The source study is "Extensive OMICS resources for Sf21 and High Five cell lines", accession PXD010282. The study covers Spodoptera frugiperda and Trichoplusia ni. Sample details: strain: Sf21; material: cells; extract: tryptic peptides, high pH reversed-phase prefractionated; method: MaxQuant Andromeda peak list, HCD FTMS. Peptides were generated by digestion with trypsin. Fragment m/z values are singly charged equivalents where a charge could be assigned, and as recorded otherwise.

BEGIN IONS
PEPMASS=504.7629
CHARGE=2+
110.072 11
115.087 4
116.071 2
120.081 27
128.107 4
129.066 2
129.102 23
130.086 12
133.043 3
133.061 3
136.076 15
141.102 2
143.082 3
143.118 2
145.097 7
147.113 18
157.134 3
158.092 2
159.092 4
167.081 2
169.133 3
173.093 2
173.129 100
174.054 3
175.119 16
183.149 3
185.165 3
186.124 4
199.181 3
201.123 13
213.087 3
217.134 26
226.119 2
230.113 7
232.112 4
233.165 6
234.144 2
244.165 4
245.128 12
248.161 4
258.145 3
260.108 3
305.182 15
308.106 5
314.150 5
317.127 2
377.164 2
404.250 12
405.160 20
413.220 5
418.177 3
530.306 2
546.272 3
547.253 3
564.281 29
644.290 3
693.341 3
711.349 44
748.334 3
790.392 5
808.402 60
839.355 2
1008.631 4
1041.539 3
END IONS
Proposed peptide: SLPFC(cam)VGTK
ID confidence: 99%
Not ruled out: none close
Modifications: carbamidomethylation on C5
Elemental formula: C45H73N11O13S
Monoisotopic mass: 1007.5110 Da
Precursor error: +0.2 ppm
Intensity explained: 74%
Backbone bonds with an ion: 7 of 8
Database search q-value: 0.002
Termini: one end was not made by the enzyme
Order taken from the database: S1-L2
Assigned peaks: a2 (173.129), y7 (808.402), y6 (711.349), y5 (564.281), imm(F) (120.081), internal-PF-CO (217.134), y1-H2O (129.102), internal-PFC(cam) (405.160), y1 (147.113), y3 (305.182), b2 (201.123), y4 (404.250), internal-PF (245.128), y1-NH3 (130.086), y7-H2O (790.392), internal-FC(cam) (308.106), internal-C(cam)V-CO (232.112), y2 (248.161), internal-C(cam)V (260.108), internal-VGT (258.145), imm(C(cam)) (133.043), internal-C(cam)VGT (418.177), y6-H2O (693.341), y5-H2O (546.272), y5-NH3 (547.253), internal-C(cam)VG (317.127)